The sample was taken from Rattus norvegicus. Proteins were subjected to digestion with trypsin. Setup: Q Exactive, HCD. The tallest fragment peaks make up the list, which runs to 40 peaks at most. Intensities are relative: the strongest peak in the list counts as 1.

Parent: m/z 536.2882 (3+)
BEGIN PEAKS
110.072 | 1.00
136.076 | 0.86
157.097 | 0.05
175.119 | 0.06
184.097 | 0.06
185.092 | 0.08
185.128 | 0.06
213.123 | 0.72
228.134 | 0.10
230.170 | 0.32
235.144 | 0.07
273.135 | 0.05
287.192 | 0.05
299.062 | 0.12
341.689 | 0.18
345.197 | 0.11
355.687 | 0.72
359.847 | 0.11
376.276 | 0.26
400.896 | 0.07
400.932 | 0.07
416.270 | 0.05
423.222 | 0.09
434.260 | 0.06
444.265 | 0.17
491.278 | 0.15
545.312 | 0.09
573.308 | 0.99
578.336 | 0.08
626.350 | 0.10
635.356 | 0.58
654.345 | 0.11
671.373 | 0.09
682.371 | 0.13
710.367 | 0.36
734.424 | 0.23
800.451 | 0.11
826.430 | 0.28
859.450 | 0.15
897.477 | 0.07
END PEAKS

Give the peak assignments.
y1 = 376.276; y3 = 578.336; y4 = 635.356; y5 = 734.424; b1 = 345.197; b2 = 444.265; b3 = 573.308; b4 = 710.367; b4++ = 355.687; a2 = 416.270; a3 = 545.312; a4 = 682.371; int(VG) = 157.097; H immonium = 110.072; Y immonium = 136.076; intact tag = 230.170

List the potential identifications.
#1 [TMT6plex]-DVEHYVGSDK[TMT6plex], near certain, 99%

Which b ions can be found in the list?
b1, b2, b3 and b4.

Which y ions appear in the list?
y1, y3, y4 and y5.